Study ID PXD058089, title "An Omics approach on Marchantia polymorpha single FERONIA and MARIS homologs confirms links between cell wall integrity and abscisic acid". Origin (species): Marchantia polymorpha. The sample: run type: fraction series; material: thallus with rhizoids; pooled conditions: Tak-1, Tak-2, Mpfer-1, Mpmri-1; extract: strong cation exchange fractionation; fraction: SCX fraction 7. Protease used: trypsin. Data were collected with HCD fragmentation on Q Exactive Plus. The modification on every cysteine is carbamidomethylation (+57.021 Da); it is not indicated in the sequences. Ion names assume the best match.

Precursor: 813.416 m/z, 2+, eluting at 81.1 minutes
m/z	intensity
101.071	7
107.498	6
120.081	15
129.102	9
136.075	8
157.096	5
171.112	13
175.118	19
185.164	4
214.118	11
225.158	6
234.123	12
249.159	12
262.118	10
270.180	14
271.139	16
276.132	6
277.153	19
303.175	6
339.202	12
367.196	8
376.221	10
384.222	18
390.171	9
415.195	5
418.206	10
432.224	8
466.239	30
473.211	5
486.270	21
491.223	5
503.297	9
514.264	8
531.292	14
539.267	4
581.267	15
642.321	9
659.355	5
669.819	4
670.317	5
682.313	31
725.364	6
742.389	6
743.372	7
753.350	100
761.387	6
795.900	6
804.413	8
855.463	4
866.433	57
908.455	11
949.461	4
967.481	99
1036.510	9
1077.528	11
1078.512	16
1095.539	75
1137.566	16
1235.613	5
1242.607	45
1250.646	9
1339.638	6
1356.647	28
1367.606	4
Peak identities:
y1	175.118
y2	303.175
y3	466.239
y4	581.267
y5	682.313
y6	753.350
y7	866.433
y8	967.481
y9	1095.539
y10	1242.607
y11	1356.647
b2	171.112
b3	270.180
b4	384.222
b5	531.292
b6	659.355
y9-H2O	1077.528
y9-NH3	1078.512
y9-H2O 2+	539.267
y11-H2O 2+	669.819
y11-NH3 2+	670.317
b4-NH3	367.196
b5-NH3	514.264
b6-NH3	642.321
b7-H2O	742.389
b7-NH3	743.372
b8-H2O	855.463
a5	503.297
precursor-H2O 2+	804.413
internal-GV-CO	129.102
internal-GV	157.096
internal-VN	214.118
internal-NF-CO	234.123
internal-NF	262.118
internal-GVN	271.139
internal-FQ	276.132
internal-GVNF	418.206
internal-NFQT	491.223
imm Q	101.071
imm F	120.081
imm Y	136.075
Suggested sequence: LGVNFQTIATDYQR
How sure: confident, 99%
Share of listed intensity explained: 80%
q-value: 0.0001
Order not shown by the fragments: L1-G2
Likely also present: IYVLTQFNSASLNR (2+), giving b2 277.153, b3 376.221, y7 761.387, y8 908.455, y9 1036.510, y10 1137.566, y11 1250.646